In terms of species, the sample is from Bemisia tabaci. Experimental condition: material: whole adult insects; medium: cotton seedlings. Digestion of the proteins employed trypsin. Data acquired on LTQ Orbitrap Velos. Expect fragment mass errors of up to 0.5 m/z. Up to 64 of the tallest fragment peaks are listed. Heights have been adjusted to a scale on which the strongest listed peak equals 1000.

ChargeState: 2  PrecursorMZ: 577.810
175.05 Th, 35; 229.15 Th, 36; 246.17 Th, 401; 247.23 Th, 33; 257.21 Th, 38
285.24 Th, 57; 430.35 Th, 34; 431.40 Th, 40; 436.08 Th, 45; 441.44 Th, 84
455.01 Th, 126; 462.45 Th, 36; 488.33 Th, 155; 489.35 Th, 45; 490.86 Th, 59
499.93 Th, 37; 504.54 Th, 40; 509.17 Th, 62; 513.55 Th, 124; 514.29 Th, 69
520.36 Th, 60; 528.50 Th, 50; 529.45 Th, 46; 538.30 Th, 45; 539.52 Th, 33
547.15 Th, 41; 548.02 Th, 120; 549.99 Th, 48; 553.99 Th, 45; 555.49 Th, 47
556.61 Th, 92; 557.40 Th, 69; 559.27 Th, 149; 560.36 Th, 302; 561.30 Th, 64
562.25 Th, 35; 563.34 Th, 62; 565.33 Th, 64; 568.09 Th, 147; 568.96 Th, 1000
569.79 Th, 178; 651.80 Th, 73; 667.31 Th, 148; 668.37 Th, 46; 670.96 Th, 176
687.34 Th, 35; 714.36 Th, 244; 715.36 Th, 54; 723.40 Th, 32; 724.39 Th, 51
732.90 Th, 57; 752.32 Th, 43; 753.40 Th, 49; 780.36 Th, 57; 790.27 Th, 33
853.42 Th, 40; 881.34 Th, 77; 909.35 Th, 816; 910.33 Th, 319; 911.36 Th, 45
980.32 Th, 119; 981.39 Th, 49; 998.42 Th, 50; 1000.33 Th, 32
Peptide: HFRPELEAR (probable)
Modified residues: none | Theoretical neutral mass: 1153.5992 Da | Backbone bonds with an ion: 7 of 8 | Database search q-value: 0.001 | Protein's organism: Bemisia tabaci | Measured neutral mass: 1153.605 Da | Residues the ladder does not order: H1-F2
Identified fragments:
parent-H2O^2+	568.96
b7	909.35
y2	246.17
b7 isotope	910.33
y6	714.36
y4	488.33
b5	667.31
b8	980.32
b3	441.44
b4-H2O	520.36
b6	780.36
b2	285.24
y6 isotope	715.36
b8 isotope	981.39
b5 isotope	668.37
y4 isotope	489.35
b4	538.30
y7-NH3	853.42
a2	257.21
y2-NH3	229.15
y1	175.05